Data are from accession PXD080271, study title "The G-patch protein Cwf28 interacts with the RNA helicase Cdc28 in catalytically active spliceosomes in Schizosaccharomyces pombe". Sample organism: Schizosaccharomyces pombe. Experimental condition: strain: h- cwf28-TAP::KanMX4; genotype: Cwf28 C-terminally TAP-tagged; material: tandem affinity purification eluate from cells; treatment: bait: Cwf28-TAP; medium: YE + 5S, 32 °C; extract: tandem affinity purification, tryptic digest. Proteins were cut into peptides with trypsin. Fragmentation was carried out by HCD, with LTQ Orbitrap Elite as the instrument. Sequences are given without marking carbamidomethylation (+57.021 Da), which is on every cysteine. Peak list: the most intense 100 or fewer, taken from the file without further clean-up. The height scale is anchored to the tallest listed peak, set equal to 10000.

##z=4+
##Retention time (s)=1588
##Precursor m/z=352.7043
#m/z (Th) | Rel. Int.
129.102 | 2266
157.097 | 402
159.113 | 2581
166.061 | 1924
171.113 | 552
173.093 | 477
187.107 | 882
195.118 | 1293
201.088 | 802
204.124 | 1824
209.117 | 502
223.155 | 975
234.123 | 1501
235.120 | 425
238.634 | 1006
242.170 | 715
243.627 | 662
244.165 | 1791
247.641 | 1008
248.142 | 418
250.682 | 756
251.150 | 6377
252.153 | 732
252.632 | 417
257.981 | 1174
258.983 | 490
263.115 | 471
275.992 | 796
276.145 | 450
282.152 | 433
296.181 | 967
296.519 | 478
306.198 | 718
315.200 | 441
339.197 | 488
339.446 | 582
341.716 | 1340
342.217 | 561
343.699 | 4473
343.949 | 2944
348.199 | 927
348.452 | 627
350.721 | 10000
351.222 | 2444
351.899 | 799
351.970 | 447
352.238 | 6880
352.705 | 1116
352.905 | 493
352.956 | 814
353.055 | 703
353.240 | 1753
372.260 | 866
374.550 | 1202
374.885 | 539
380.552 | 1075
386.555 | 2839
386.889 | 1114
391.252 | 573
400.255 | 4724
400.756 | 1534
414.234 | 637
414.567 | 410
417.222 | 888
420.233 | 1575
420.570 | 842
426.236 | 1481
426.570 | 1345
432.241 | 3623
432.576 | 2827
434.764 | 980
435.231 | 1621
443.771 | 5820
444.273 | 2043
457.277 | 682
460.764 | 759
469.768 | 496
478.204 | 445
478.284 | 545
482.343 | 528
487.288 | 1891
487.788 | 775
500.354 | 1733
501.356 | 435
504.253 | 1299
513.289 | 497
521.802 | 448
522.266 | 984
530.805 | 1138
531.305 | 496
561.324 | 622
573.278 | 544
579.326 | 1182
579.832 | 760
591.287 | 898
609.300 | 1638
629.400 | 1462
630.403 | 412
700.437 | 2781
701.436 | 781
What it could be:
1. IHPSSSVAEKKPK, 99%
PTMs: none
Calculated monoisotopic mass: 1406.7882 Da
Error: -0.0 ppm
Explained intensity: 66%
Backbone bonds with an ion: 11 of 12
Taxon: Schizosaccharomyces pombe
Specificity: one end was not made by the enzyme
Fragment assignments: y2+ +PK 244.165, y3+ +K 372.260, y4+ +K 500.354, y4++ 250.682, y5+ +E 629.400, y5++ 315.200, y6+ +A 700.437, y6++ 350.721, y7++ +V 400.255, y8++ +S 443.771, y8+++ 296.181, y9++ +S 487.288, y10++ +S 530.805, y11++ +P 579.326, y11+++ 386.555, y12+++ +H 432.241, b2+ +IH 251.150, b3+ +P 348.199, b4+ +S 435.231, b5+ +S 522.266, b6+ +S 609.300, y1-H2O+ 129.102, y4-H2O+ 482.343, y4-NH3++ 242.170, y5-H2O++ 306.198, y6-H2O++ 341.716, y7-H2O++ 391.252, y8-H2O++ 434.764, y9-H2O++ 478.284, y10-H2O++ 521.802, b4-H2O+ 417.222, b4-H2O++ 209.117, b5-H2O+ 504.253, b5-H2O++ 252.632, b6-H2O+ 591.287, a2+ 223.155, precursor-NH3++++ 348.452, precursor++++ 352.705, int(SV-CO) 159.113, int(VA) 171.113, int(AE-CO) 173.093, int(SV) 187.107, int(AE) 201.088, int(HP) 235.120, int(AEKK) 457.277, b2+ isotope 252.153, y6-H2O++ isotope 342.217, y6++ isotope 351.222, precursor++++ isotope 352.956, y11+++ isotope 386.889, y7++ isotope 400.756, y12+++ isotope 432.576, y8++ isotope 444.273, y9++ isotope 487.788, y4+ isotope 501.356, y10++ isotope 531.305, y11++ isotope 579.832, y5+ isotope 630.403, y6+ isotope 701.436